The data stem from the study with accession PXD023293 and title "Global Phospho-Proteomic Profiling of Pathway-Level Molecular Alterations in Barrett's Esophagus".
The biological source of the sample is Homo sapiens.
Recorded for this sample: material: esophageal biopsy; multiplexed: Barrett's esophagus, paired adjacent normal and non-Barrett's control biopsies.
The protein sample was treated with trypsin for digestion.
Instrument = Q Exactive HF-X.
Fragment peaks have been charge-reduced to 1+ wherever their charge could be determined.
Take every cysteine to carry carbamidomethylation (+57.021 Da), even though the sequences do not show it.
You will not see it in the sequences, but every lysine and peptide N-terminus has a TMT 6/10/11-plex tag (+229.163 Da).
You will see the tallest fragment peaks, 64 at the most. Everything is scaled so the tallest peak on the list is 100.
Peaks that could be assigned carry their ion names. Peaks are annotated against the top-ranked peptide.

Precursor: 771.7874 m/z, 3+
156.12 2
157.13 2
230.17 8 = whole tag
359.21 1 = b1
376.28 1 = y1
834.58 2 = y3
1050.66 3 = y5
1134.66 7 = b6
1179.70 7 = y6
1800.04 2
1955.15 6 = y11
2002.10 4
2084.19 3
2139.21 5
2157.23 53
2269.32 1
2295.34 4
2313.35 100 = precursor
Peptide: EGVKFDESEKTK 0.90
Modifications: only the fixed ones
Elemental formula: C92[13C]16H177N19[15N]4O31
Explained intensity: 64%
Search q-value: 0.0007
From protein: Endoplasmin (HSP90B1, P14625)
Protein positions: 594-605
Species: Homo sapiens
Stretches of unproven order: G2-D6, S8-E9, K10-T11